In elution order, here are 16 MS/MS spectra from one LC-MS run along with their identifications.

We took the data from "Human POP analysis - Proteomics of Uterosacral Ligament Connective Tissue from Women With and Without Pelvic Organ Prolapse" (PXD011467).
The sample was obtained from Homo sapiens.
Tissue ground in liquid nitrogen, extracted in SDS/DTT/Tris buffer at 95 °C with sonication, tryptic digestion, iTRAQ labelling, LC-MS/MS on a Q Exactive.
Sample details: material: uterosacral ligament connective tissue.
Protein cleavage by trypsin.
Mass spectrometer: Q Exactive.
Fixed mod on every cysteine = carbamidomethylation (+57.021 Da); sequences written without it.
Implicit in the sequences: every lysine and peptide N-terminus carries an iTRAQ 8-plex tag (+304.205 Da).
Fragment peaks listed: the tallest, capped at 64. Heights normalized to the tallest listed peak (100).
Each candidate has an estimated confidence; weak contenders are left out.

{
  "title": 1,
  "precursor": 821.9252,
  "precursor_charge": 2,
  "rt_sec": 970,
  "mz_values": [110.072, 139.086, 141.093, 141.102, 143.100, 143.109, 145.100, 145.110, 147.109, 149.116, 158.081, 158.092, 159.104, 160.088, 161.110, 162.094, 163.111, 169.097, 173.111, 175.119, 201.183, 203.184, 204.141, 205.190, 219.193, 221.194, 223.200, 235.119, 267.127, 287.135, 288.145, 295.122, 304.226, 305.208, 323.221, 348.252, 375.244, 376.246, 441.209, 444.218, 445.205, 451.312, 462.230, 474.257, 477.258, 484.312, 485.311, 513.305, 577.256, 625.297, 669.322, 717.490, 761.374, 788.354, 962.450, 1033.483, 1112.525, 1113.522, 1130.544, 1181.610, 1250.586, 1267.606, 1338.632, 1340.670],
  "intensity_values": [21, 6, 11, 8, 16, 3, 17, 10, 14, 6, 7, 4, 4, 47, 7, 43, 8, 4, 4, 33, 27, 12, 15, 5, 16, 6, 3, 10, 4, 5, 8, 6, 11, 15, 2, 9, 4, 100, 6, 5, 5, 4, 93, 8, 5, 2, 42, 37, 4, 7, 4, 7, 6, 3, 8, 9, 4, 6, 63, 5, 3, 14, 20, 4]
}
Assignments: 175.12: y1 +R, 462.23: y4 +GTE, 577.26: y5 +D, 761.37: y7 +AI, 962.45: y9 +SN, 1033.48: y10 +A, 1130.54: y11 +P, 1267.61: y12 +H, 376.25: b1 +A, 513.31: b2 +H, 477.26: b7^2, 1181.61: b9 +ID, 158.09: y1-NH3, 287.14: y2-NH3, 444.22: y4-H2O, 445.21: y4-NH3, 1112.53: y11-H2O, 1113.52: y11-NH3, 1250.59: y12-NH3, 625.30: y12-H2O^2, 348.25: a1, 485.31: a2, 141.10: int. PA-CO, 169.10: int. PA, 235.12: int. HP, 441.21: int. PASNA, 110.07: imm H
Plausible peptides: {"AHPASNAIDGTER": "near certain, 99%"}
Calculated mass: 1641.8378 Da; Precursor error: -1.2 ppm; Explained intensity: 57%; Cleavages seen: 9 of 12

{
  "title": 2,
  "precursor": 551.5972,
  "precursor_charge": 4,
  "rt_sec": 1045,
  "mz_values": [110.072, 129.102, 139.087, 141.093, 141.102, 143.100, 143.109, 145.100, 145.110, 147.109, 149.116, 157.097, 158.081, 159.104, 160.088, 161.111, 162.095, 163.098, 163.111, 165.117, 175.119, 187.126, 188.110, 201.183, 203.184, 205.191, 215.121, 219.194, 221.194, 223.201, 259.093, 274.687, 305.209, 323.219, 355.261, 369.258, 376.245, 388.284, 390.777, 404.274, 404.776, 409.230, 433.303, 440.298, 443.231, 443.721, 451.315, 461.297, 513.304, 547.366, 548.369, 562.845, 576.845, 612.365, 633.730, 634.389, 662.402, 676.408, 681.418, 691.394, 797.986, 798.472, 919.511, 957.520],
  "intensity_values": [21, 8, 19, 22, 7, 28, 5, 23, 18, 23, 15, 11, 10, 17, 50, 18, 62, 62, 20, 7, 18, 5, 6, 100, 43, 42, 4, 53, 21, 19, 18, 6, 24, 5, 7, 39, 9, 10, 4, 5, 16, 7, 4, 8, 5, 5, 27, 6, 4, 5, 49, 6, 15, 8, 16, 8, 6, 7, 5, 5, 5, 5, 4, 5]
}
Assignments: 451.32: y1 +K, 548.37: y2 +P, 274.69: y2^2, 369.26: b1^2 +K, 404.78: b2^2 +A, 440.30: b3^2 +A, 576.85: b6^2 +SGE, 612.37: b7^2 +A, 433.30: y1-H2O, 305.21: tag ion
Plausible peptides: {"KAASGEAKPK": "near certain, 99%"}
Calculated mass: 2202.3771 Da; Precursor error: -7.9 ppm; Explained intensity: 18%; Cleavages seen: 7 of 9

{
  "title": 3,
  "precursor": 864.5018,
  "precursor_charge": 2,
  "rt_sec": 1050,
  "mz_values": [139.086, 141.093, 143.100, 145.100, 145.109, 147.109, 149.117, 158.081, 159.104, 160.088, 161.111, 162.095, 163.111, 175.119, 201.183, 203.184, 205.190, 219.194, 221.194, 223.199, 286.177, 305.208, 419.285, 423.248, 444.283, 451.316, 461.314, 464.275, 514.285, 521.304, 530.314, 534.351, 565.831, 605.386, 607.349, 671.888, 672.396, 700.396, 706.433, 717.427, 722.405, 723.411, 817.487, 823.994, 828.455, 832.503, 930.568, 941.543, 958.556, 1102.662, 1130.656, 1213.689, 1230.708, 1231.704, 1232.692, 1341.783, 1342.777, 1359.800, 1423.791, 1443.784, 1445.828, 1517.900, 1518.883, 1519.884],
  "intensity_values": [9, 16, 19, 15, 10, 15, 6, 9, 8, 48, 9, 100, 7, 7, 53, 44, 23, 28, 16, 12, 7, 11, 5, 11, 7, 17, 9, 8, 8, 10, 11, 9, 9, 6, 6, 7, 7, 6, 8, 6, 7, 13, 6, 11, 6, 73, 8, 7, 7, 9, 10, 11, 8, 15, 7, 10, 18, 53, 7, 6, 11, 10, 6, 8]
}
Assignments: 451.32: y1 +K, 461.31: b1 +R, 717.43: b3 +QQ, 423.25: b4^2 +Q, 958.56: b5 +L, 530.31: b6^2 +T, 1130.66: b7 +A, 565.83: b7^2, 534.35: y2-CH4SO, 605.39: y3-CH4SO, 706.43: y4-CH4SO, 700.40: b3-NH3, 828.46: b4-NH3, 941.54: b5-NH3, 521.30: b6-H2O^2, 1213.69: b8-CH4SO, 1102.66: a7, 832.50: p-CH4SO^2
Plausible peptides: {"RQQQLTAM[+15.9949]K": "very likely, 90%"}
Calculated mass: 1726.9973 Da; Precursor error: -4.8 ppm; Explained intensity: 24%; Cleavages seen: 7 of 8

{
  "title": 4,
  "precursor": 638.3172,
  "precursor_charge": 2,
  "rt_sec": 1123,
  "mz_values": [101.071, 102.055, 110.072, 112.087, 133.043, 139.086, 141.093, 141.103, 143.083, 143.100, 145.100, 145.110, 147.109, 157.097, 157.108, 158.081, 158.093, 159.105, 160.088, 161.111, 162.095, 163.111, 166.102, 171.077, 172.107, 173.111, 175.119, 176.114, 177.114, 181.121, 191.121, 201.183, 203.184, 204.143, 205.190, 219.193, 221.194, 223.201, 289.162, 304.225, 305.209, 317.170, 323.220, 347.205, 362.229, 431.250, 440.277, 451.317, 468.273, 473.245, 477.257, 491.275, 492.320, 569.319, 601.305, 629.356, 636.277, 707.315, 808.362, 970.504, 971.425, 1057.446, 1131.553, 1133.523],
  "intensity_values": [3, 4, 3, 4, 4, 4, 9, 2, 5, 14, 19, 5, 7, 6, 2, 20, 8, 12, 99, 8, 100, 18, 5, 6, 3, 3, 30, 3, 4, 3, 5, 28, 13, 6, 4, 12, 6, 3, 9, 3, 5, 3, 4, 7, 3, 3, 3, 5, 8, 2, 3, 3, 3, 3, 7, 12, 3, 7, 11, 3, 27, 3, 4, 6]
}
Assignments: 175.12: y1 +R, 347.21: y3 +TA, 636.28: y5 +CE, 707.32: y6 +A, 808.36: y7 +T, 468.27: b1 +Y, 569.32: b2 +T, 157.11: y1-H2O, 158.09: y1-NH3, 440.28: a1, 102.06: imm E, 112.09: imm R-NH3, 133.04: imm C(cam)
Plausible peptides: {"YTACETAR": "very likely, 90%"}
Calculated mass: 1274.6232 Da; Precursor error: -2.6 ppm; Explained intensity: 14%; Cleavages seen: 5 of 7

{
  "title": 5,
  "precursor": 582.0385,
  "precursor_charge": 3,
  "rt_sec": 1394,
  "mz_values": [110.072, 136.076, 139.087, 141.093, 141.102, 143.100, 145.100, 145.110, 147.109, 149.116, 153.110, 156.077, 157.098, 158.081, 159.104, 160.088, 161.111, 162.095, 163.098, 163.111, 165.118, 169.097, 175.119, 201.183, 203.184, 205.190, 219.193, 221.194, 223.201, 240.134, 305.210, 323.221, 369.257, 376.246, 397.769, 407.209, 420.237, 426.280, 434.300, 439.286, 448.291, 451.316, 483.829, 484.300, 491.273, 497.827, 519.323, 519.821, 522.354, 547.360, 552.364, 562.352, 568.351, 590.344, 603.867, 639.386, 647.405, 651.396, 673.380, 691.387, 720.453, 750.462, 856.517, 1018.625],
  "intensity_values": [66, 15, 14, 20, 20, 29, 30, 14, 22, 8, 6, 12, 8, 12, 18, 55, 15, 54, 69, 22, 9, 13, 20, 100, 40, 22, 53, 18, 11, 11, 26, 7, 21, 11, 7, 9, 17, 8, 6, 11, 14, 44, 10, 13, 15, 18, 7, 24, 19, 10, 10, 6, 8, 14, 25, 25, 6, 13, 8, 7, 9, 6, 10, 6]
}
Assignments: 451.32: y1 +K, 651.40: y3 +AE, 750.46: y4 +V, 369.26: b1^2 +K, 397.77: b2^2 +G, 448.29: b3^2 +T, 497.83: b4^2 +V, 547.36: b5^2 +V, 647.41: b7^2 +AE, 562.35: y2-H2O, 439.29: b3-H2O^2, 305.21: tag ion
Plausible peptides: {"KGTVVAEK": "very likely, 90%"}
Calculated mass: 1743.1022 Da; Precursor error: -4.9 ppm; Explained intensity: 14%; Cleavages seen: 6 of 7

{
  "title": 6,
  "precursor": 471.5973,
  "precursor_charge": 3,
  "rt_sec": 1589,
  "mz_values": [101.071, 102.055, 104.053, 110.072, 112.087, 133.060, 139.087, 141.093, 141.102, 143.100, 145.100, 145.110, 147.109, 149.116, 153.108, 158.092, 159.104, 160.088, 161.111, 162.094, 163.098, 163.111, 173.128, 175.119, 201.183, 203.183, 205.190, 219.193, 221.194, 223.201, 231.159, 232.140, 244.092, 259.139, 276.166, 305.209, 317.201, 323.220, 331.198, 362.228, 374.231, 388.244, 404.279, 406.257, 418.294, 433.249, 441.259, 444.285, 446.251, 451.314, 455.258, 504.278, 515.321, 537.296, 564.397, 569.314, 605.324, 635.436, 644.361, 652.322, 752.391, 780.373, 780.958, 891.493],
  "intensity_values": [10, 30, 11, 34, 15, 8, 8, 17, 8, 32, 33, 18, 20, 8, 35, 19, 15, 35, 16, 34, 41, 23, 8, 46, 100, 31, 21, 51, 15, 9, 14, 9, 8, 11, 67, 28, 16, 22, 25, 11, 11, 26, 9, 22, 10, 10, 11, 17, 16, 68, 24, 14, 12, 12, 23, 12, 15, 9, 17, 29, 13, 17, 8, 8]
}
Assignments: 175.12: y1 +R, 276.17: y2 +T, 504.28: y4 +VE, 605.32: y5 +T, 752.39: y6 +F, 231.16: b1^2 +R, 331.20: b3^2 +AE, 455.26: b5^2 +FT, 569.31: b7^2 +VE, 158.09: y1-NH3, 259.14: y2-NH3, 515.32: b2-NH3, 644.36: b3-NH3, 891.49: b5-H2O, 446.25: b5-H2O^2, 102.06: imm E, 112.09: imm R-NH3
Plausible peptides: {"RAEFTVETR": "near certain, 99%"}
Calculated mass: 1411.7726 Da; Precursor error: -1.8 ppm; Explained intensity: 26%; Cleavages seen: 6 of 8

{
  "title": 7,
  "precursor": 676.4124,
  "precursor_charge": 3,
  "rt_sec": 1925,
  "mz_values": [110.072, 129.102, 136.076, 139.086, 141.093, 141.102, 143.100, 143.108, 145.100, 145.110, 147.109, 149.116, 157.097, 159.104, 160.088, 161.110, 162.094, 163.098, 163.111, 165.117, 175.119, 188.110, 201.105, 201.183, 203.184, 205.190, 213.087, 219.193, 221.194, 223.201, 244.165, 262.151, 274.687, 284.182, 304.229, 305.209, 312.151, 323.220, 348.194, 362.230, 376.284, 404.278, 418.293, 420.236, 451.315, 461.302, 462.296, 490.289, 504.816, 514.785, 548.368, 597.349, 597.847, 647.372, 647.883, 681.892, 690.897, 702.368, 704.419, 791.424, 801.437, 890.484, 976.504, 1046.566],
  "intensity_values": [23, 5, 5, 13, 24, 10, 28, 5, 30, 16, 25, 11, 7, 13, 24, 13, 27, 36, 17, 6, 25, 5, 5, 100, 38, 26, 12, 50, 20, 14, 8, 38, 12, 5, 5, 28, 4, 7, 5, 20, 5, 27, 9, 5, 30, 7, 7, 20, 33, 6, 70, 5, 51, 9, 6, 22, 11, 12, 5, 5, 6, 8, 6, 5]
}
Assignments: 451.32: y1 +K, 548.37: y2 +P, 274.69: y2^2, 404.28: b1 +V, 504.82: b4^2 +KGD, 597.85: b6^2 +AD, 690.90: b8^2 +VS, 681.89: b8-H2O^2, 376.28: a1, 305.21: tag ion
Plausible peptides: {"VKGDADVSVPK": "near certain, 99%"}
Calculated mass: 2026.2191 Da; Precursor error: -1.8 ppm; Explained intensity: 25%; Cleavages seen: 6 of 10

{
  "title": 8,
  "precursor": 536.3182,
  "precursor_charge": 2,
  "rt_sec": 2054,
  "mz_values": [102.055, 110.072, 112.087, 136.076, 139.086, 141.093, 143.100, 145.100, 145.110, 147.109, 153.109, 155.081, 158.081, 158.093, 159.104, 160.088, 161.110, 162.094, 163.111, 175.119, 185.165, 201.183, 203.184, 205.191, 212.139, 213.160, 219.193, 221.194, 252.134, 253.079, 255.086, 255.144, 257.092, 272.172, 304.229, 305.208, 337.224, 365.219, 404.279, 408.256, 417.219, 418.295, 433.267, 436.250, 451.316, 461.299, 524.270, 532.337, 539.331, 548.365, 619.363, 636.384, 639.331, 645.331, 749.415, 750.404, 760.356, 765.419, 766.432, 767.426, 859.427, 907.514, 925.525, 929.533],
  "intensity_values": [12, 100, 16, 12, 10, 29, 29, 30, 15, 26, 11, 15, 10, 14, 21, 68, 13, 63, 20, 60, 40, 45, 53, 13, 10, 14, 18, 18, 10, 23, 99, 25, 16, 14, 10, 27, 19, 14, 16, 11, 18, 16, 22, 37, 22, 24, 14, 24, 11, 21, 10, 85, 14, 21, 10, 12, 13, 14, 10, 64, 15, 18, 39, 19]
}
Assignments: 175.12: y1 +R, 272.17: y2 +P, 539.33: y5 +GPL, 636.38: y6 +P, 436.25: b1 +M, 158.09: y1-NH3, 255.14: y2-NH3, 619.36: y6-NH3, 408.26: a1, 112.09: imm R-NH3
Plausible peptides: {"MPGPLPR": "near certain, 98%"}
Calculated mass: 1070.6213 Da; Precursor error: +0.5 ppm; Explained intensity: 17%; Cleavages seen: 4 of 6

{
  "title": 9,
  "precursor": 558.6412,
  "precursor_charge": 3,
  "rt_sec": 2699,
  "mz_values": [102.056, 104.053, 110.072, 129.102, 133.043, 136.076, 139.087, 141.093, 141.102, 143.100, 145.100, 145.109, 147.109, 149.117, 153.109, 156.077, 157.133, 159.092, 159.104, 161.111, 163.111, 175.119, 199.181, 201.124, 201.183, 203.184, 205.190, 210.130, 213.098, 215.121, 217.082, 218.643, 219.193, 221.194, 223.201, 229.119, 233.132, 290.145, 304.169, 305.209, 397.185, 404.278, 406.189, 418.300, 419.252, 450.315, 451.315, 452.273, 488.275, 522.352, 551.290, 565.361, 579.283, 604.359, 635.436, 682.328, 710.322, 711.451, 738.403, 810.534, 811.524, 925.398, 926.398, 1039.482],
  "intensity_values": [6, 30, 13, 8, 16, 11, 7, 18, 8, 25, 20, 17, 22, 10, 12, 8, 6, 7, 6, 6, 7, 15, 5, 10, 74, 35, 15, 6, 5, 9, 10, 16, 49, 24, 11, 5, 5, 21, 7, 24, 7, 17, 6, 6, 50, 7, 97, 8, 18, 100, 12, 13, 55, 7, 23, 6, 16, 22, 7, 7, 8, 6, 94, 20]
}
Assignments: 451.32: y1 +K, 522.35: y2 +A, 635.44: y3 +L, 419.25: b1 +N, 579.28: b2 +C, 710.32: b3 +M, 926.40: b5 +TD, 1039.48: b6 +L, 551.29: a2, 682.33: a3, 201.12: int. DL-CO, 217.08: int. TD, 229.12: int. DL, 104.05: imm M, 133.04: imm C(cam), 305.21: tag ion
Plausible peptides: {"NCMTDLLAK": "near certain, 99%"}
Calculated mass: 1672.9102 Da; Precursor error: -5.0 ppm; Explained intensity: 47%; Cleavages seen: 7 of 8

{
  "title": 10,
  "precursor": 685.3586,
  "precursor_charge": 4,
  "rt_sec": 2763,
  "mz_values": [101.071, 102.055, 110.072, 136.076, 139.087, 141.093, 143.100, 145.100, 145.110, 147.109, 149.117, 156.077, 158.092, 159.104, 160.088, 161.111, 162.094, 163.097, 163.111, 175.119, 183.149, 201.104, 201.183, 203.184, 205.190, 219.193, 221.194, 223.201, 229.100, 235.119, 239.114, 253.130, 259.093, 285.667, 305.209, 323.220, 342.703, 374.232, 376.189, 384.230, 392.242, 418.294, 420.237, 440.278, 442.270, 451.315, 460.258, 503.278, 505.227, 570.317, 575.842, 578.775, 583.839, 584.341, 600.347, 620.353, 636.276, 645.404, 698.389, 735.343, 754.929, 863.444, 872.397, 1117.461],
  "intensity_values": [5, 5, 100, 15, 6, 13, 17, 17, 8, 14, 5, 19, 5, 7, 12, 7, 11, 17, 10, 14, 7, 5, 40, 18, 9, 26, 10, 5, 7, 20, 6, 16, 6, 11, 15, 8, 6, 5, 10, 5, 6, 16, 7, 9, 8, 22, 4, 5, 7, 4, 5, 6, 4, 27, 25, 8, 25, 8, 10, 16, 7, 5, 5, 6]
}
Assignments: 175.12: y1 +R, 160.09: y3^2 +SG, 376.19: y4 +G, 505.23: y5 +E, 636.28: y6 +M, 735.34: y7 +V, 872.40: y8 +H, 392.24: b1 +S, 620.35: b3 +LD, 584.34: b5^2 +KD, 698.39: b7^2 +PM, 754.93: b8^2 +L, 158.09: y1-NH3, 102.06: imm E, 110.07: imm H, 305.21: tag ion
Plausible peptides: {"SLDKDPMLLSGTHVMEGSGR": "very likely, 90%"}
Calculated mass: 2737.4352 Da; Precursor error: -10.9 ppm; Explained intensity: 34%; Cleavages seen: 12 of 19

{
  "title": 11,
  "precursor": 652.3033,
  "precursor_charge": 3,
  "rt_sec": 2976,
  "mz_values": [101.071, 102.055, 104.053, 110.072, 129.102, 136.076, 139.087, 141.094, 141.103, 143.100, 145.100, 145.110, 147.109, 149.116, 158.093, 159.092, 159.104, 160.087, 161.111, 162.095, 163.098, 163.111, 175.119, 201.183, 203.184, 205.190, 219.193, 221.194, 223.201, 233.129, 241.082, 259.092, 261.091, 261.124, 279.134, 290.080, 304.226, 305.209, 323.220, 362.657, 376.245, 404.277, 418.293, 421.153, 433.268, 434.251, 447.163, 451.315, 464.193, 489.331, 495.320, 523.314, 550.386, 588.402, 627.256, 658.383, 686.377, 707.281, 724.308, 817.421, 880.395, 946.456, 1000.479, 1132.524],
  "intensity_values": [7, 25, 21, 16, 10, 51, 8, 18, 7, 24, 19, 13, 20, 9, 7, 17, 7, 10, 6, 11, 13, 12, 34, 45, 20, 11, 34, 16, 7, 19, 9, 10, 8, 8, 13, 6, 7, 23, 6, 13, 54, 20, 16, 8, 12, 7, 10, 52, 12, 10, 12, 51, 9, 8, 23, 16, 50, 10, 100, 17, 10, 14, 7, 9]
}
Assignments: 175.12: y1 +R, 464.19: y3 +CE, 627.26: y4 +Y, 724.31: y5 +P, 362.66: y5^2, 880.40: y7 +GV, 376.25: b1 +A, 523.31: b2 +F, 686.38: b3 +Y, 817.42: b4 +M, 946.46: b5 +E, 1132.52: b7 +EG, 158.09: y1-NH3, 447.16: y3-NH3, 707.28: y5-NH3, 495.32: a2, 658.38: a3, 233.13: int. PY-CO, 241.08: int. EE-H2O, 259.09: int. EE, 261.09: int. ME, 261.12: int. PY, 290.08: int. CE, 421.15: int. PYC, 102.06: imm E, 104.05: imm M, 136.08: imm Y, 305.21: tag ion
Plausible peptides: {"AFYMEEGVPYCER": "near certain, 99%"}
Calculated mass: 1953.8908 Da; Precursor error: -1.4 ppm; Explained intensity: 54%; Cleavages seen: 11 of 12

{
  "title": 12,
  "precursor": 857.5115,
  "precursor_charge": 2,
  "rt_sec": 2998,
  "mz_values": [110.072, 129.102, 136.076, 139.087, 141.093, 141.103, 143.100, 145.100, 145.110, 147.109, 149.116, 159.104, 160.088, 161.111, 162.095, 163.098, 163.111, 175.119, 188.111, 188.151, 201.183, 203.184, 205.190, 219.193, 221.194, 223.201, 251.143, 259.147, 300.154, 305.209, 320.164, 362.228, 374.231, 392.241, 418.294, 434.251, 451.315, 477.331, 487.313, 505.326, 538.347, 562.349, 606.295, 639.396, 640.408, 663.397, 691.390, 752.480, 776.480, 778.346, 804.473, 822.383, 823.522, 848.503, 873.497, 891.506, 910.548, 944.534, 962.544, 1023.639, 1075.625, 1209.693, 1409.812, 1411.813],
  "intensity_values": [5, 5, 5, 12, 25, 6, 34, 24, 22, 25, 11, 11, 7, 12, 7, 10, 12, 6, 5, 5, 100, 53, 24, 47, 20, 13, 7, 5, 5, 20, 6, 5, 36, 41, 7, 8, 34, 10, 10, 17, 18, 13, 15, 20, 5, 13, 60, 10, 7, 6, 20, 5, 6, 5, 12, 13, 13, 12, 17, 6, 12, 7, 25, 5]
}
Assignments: 451.32: y1 +K, 538.35: y2 +S, 639.40: y3 +T, 752.48: y4 +L, 823.52: y5 +A, 910.55: y6 +S, 1023.64: y7 +I, 1209.69: y9 +GE, 392.24: b1 +S, 505.33: b2 +L, 562.35: b3 +G, 691.39: b4 +E, 804.47: b5 +I, 891.51: b6 +S, 962.54: b7 +A, 1075.63: b8 +L, 487.31: b2-H2O, 873.50: b6-H2O, 944.53: b7-H2O, 477.33: a2, 663.40: a4, 776.48: a5, 848.50: p-H2O^2, 300.15: int. LGE, 305.21: tag ion
Plausible peptides: {"SLGEISALTSK": "near certain, 99%"}
Calculated mass: 1713.0134 Da; Precursor error: -2.9 ppm; Explained intensity: 39%; Cleavages seen: 10 of 10

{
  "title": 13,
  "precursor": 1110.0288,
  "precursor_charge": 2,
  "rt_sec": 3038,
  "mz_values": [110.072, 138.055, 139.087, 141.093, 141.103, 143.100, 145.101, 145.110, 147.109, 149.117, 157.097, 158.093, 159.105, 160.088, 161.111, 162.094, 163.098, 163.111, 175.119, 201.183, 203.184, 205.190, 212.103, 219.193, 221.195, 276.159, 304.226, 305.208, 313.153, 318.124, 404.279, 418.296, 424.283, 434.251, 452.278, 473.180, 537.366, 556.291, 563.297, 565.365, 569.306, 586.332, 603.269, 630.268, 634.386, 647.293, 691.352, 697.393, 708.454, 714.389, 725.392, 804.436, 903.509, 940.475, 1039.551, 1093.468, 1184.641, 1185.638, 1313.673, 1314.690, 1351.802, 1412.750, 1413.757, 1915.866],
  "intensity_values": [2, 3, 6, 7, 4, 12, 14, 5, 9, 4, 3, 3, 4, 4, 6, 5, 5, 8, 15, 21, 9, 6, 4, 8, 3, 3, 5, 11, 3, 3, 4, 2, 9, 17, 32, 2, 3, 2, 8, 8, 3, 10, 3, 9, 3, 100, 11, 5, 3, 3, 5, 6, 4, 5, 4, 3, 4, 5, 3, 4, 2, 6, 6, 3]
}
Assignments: 175.12: y1 +R, 647.29: y5, 1093.47: y9, 452.28: b1 +F, 565.37: b2 +L, 725.39: b3 +C, 940.48: b6 +TGG, 1039.55: b7 +V, 158.09: y1-NH3, 318.12: y2-NH3, 630.27: y5-NH3, 424.28: a1, 537.37: a2, 697.39: a3, 157.10: int. GV, 212.10: int. PN, 473.18: int. PNTC
Plausible peptides: {"FLCTGGVSPYADPNTCR": "near certain, 99%"}
Calculated mass: 2218.0454 Da; Precursor error: -1.1 ppm; Explained intensity: 44%; Cleavages seen: 8 of 16

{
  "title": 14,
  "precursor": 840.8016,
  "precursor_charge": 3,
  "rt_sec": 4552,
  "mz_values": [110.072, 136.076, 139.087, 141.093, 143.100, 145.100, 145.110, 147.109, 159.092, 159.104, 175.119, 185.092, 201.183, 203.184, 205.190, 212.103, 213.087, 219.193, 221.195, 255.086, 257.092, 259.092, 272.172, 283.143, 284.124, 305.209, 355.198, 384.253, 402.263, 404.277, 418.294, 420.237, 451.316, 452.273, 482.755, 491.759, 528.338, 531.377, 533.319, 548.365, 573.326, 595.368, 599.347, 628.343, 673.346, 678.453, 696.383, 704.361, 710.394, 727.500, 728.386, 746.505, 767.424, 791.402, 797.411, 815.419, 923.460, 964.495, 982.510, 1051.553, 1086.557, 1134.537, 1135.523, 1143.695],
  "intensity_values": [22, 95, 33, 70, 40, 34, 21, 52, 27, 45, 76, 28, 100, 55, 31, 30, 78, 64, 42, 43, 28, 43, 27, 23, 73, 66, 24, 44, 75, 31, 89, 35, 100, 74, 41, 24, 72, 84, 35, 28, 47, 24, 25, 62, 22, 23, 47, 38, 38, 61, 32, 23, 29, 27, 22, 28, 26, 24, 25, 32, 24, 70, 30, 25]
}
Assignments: 451.32: y1 +K, 595.37: y3 +SG, 710.39: y4 +D, 418.29: b1 +L, 531.38: b2 +I, 727.50: b4 +PV, 704.36: y10-NH3^2, 136.08: imm Y, 305.21: tag ion
Plausible peptides: {"LIPVPANSYFGFSIDSGK": "very likely, 90%"}
Calculated mass: 2519.3885 Da; Precursor error: -2.2 ppm; Explained intensity: 21%; Cleavages seen: 6 of 17
Looks chimeric with: DLYANTVLSGGTTMYPGIADR, charge 3, m/z 840.43; its peaks: 175.12: y1, 533.32: b2, 696.38: b3, 767.42: b4, 791.40: y7, 982.51: b6

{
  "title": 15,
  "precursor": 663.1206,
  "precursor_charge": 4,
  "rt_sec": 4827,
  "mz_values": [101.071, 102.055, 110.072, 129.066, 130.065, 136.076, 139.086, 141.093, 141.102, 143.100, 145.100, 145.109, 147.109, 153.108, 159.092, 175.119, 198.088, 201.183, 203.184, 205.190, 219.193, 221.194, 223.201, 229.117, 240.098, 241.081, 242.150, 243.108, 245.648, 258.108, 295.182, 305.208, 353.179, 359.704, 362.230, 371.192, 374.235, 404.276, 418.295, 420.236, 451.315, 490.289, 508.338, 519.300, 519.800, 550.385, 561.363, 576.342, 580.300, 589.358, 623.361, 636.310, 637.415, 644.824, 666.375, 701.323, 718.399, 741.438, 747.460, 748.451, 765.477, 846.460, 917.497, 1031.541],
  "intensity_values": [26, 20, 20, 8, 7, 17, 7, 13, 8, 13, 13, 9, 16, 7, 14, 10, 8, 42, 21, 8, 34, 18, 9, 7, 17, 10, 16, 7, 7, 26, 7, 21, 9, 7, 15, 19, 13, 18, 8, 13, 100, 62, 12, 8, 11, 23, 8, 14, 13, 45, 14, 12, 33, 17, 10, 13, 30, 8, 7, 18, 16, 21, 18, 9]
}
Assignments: 451.32: y1 +K, 550.39: y2 +V, 637.42: y3 +S, 765.48: y4 +Q, 362.23: b1 +G, 490.29: b2 +Q, 589.36: b3 +V, 718.40: b4 +E, 846.46: b5 +Q, 917.50: b6 +A, 1031.54: b7 +N, 747.46: y4-H2O, 748.45: y4-NH3, 374.24: y4-H2O^2, 561.36: a3, 353.18: int. QEL-H2O, 371.19: int. QEL, 101.07: imm Q, 102.06: imm E
Plausible peptides: {"GQVEQANQELQELIQSVK": "near certain, 99%"}
Calculated mass: 2648.4595 Da; Precursor error: -2.3 ppm; Explained intensity: 45%; Cleavages seen: 11 of 17

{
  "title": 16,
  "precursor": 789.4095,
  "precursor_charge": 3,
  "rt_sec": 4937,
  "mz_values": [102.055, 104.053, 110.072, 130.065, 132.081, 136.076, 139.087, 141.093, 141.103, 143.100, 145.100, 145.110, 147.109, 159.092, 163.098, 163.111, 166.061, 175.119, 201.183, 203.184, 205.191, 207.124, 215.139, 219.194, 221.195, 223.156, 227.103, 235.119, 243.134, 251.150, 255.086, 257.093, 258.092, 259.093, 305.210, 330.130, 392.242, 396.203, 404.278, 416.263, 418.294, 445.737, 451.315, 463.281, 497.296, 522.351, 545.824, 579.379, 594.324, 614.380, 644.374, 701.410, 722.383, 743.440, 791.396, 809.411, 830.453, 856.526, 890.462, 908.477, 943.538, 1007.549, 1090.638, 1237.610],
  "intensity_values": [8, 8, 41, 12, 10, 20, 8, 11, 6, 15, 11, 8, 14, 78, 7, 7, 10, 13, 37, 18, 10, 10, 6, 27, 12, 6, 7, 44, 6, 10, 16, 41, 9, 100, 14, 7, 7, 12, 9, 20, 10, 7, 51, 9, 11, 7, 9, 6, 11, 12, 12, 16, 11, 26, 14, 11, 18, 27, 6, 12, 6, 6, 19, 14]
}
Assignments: 451.32: y1 +K, 614.38: y2 +Y, 701.41: y3 +S, 830.45: y4 +E, 943.54: y5 +I, 392.24: b1 +S, 463.28: b2 +A, 594.32: b3 +M, 722.38: b4 +Q, 809.41: b5 +S, 908.48: b6 +V, 1007.55: b7 +V, 1237.61: b9 +DD, 791.40: b5-H2O, 890.46: b6-H2O, 330.13: int. VDD, 102.06: imm E, 104.05: imm M, 136.08: imm Y, 159.09: imm W, 305.21: tag ion
Plausible peptides: {"SAMQSVVDDWIESYK": "near certain, 99%"}
Calculated mass: 2365.2085 Da; Precursor error: -0.8 ppm; Explained intensity: 32%; Cleavages seen: 13 of 14